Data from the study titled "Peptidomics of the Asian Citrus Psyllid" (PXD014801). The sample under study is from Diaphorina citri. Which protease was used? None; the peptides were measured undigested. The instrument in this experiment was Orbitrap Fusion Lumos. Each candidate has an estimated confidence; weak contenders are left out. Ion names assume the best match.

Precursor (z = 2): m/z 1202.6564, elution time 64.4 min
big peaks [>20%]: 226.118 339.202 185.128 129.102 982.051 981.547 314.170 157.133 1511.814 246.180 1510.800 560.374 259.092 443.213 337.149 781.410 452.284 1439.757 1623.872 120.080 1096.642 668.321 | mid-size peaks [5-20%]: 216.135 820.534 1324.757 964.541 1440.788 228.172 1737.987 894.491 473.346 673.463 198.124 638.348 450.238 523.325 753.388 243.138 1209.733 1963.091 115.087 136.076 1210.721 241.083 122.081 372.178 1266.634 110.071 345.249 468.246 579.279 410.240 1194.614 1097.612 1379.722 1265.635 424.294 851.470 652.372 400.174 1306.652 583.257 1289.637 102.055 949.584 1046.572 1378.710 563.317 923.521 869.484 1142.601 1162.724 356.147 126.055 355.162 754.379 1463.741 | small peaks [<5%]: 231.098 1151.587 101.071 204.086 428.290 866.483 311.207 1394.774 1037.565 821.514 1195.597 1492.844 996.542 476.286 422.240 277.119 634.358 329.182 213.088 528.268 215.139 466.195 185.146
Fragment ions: y2 +KV (246.18), y3 +V (345.25), y4 +K (473.35), y5 +S (560.37), y6 +L (673.46), y7 +F (820.53), y8 +E (949.58), y9 +F (1096.64), y10 +I (1209.73), y11 +D (1324.76), y12 +D (1439.76), y13 +A (1510.80), y14 +L (1623.87), y17^2 +PQL (981.55), b2 +AL (185.13), b3 +E (314.17), b4 +E (443.21), b6 +PQ (668.32), b7 +L (781.41), b8 +L (894.49), b11 +ADD (1195.60), y2-H2O (228.17), y18-NH3^2 (1037.57), a2 (157.13), internal EPQ-H2O (337.15), internal PQL (339.20), internal EPQ (355.16), internal EEP (356.15), internal LEE (372.18), internal PQLL (452.28), internal EPQL (468.25), internal FLSK (476.29), internal PQLLA (523.33), internal PQLLAD (638.35), imm. Q (101.07), imm. E (102.06), imm. F (120.08), y17^2 iso1 (982.05), y13 iso1 (1511.81)
ID: ALEEPQLLADDIFEFLSKVKV
Confidence: firm, 99%
Competing matches: none
Modified residues: none
Calculated mass: 2403.2937 Da
Precursor mass error: +1.9 ppm
Intensity explained: 60%
From protein: microsomal epoxide hydrolase (LOC103512380, A0A1S4EFE4)
Species: Diaphorina citri